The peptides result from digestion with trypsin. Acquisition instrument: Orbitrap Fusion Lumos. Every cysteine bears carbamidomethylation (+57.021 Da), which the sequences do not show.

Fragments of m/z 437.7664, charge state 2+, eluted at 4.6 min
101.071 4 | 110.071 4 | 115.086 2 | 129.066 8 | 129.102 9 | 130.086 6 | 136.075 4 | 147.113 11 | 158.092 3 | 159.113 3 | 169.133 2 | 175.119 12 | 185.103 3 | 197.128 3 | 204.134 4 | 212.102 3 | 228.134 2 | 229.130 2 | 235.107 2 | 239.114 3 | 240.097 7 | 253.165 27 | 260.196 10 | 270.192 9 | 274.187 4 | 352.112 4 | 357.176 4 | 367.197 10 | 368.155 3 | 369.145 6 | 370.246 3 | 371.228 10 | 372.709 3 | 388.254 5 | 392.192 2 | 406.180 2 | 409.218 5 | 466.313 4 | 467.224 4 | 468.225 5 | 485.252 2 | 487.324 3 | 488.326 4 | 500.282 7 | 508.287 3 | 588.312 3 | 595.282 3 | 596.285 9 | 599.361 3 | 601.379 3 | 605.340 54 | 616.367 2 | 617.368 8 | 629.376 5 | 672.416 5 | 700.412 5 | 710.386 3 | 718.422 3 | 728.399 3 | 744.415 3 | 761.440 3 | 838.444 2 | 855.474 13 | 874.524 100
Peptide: LRPVYAR (very strong)
PTMs: none | Monoisotopic mass: 873.5185 Da | Mass error: -0.3 ppm | Explained intensity: 54% | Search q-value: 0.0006 | Observed mass: 873.518 Da
Peak labels: 136.075 [imm(Y)] | 158.092 [y1-NH3] | 175.119 [y1] | 229.130 [y2-NH3] | 253.165 [b2-NH3] | 270.192 [b2] | 372.709 [y6-NH3++] | 392.192 [y3-NH3] | 409.218 [y3] | 466.313 [b4] | 508.287 [y4] | 588.312 [y5-NH3] | 601.379 [a5] | 605.340 [y5] | 629.376 [b5] | 672.416 [a6] | 700.412 [b6] | 744.415 [y6-NH3] | 761.440 [y6] | 874.524 [precursor]